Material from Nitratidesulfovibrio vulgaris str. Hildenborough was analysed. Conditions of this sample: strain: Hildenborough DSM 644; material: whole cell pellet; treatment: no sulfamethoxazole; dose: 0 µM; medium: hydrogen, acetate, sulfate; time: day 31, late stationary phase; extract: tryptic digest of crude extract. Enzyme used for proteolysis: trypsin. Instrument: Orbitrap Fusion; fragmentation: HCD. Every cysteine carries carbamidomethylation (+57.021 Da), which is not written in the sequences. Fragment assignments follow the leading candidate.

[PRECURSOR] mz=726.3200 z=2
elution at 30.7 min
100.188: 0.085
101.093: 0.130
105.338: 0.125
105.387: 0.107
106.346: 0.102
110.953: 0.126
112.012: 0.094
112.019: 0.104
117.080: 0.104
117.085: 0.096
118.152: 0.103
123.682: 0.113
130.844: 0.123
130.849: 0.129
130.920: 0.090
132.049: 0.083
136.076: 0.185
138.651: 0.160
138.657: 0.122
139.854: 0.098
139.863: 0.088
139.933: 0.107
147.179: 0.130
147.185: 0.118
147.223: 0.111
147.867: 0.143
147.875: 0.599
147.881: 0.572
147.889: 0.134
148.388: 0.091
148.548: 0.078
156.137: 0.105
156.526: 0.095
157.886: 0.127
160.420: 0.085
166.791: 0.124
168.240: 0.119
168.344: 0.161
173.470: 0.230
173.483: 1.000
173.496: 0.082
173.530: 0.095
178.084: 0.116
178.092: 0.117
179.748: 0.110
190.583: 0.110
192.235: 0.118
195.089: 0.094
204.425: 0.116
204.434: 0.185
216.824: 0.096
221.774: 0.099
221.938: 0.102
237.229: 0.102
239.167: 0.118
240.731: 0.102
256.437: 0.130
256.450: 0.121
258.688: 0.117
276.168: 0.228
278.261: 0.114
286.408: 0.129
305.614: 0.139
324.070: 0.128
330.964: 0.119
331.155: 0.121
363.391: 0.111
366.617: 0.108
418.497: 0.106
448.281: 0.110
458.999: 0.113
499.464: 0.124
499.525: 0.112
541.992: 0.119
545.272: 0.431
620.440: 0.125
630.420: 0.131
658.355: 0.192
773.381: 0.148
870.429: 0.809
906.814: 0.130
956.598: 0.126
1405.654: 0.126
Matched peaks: 276.168 is y2+ | 545.272 is y5+ | 658.355 is y6+ | 773.381 is y7+ | 870.429 is y8+ | 136.076 is immonium Y
Best match: YSDDTPDLPGDTR
Assignment confidence: high
Mods: none
Formula: C60H90N16O26
Precursor mass error: +2.9 ppm
Intensity explained: 16%
Precursor neutral mass: 1450.625 Da
Order taken from the database: Y1-T5, P9-D11, T12-R13